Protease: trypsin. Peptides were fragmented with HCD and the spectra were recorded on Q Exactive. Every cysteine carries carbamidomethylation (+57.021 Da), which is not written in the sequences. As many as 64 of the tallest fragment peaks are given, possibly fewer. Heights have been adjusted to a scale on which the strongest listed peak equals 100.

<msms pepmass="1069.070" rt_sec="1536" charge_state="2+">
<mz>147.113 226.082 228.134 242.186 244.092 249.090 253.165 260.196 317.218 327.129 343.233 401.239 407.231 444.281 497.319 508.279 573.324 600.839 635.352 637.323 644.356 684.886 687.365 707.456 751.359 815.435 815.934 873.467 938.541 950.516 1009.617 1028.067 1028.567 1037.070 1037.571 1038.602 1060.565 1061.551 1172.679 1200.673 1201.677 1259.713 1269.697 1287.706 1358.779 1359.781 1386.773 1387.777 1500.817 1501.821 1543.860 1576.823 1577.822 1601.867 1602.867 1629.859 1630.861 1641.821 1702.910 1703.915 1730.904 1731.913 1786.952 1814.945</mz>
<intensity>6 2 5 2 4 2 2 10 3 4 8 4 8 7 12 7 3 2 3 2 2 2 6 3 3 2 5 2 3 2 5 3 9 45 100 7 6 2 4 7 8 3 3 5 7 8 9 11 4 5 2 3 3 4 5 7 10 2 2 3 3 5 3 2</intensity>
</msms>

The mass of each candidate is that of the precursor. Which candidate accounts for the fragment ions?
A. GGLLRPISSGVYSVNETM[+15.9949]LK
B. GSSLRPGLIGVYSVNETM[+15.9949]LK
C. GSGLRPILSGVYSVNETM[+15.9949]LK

Option: A; peptide: GGLLRPISSGVYSVNETM[+15.9949]LK. Tally of matched b and y ions: 19 for A, 16 for B and 16 for C.

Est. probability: 99%
Fragment annotation: y1 +K at 147.113; y2 +L at 260.196; y3 +M[+15.9949] at 407.231; y4 +T at 508.279; y5 +E at 637.323; y6 +N at 751.359; b3 +GGL at 228.134; b5 +LR at 497.319; b7 +PI at 707.456; b10 +SSG at 938.541; b12 +VY at 1200.673; b12++ at 600.839; b13 +S at 1287.706; b13++ at 644.356; b14 +V at 1386.773; b15 +N at 1500.817; b16 +E at 1629.859; b16++ at 815.435; b17 +T at 1730.904; y2-H2O at 242.186; y3-CH4SO at 343.233; y4-CH4SO at 444.281; y5-CH4SO at 573.324; y6-CH4SO at 687.365; y8-CH4SO at 873.467; y15-CH4SO at 1576.823; b13-H2O at 1269.697; b13-H2O++ at 635.352; b14-H2O++ at 684.886; a12 at 1172.679; a13 at 1259.713; a14 at 1358.779; a16 at 1601.867; a17 at 1702.910; p-CH4SO++ at 1037.070; p-NH3++ at 1060.565; p-CH4SO++ iso1 at 1037.571; b12 iso1 at 1201.677; a14 iso1 at 1359.781; b14 iso1 at 1387.777; b15 iso1 at 1501.821; y15-CH4SO iso1 at 1577.822; a16 iso1 at 1602.867; b16 iso1 at 1630.861; a17 iso1 at 1703.915; b17 iso1 at 1731.913